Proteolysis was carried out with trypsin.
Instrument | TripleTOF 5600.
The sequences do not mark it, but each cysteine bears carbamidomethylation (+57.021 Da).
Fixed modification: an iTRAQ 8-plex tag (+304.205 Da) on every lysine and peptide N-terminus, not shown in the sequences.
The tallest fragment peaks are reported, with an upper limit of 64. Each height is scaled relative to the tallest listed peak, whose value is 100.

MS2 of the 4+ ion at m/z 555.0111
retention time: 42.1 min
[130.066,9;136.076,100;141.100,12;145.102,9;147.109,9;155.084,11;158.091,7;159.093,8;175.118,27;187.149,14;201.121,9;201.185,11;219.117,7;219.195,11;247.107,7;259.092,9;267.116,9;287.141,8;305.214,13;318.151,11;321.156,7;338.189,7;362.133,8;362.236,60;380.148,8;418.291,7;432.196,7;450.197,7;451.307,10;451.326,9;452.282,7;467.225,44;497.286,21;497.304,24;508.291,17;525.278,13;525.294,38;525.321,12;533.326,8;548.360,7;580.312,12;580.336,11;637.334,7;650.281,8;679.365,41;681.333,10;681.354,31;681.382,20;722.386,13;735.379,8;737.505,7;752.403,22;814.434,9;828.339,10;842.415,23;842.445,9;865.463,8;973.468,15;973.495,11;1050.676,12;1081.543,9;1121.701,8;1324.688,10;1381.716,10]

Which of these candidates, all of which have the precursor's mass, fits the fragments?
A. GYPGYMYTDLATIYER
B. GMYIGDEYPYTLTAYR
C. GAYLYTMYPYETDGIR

Pick A, GYPGYMYTDLATIYER. Totals of matched b and y ions: 12 for A, 2 for B and 2 for C.

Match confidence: 0.99
Annotation:
136.076	Y immonium
362.236	b(1)
467.225	y(3)
679.365	b(4)
525.294	b(2)
681.354	y(5)
175.118	y(1)
497.304	a(2)
752.403	y(6)
973.468	b(6)
580.312	y(4)
814.434	a(5)
842.445	b(5)
1081.543	y(9)
735.379	y(6)-NH3
865.463	y(7)
287.141	y(2)-NH3
158.091	y(1)-NH3
450.197	y(3)-NH3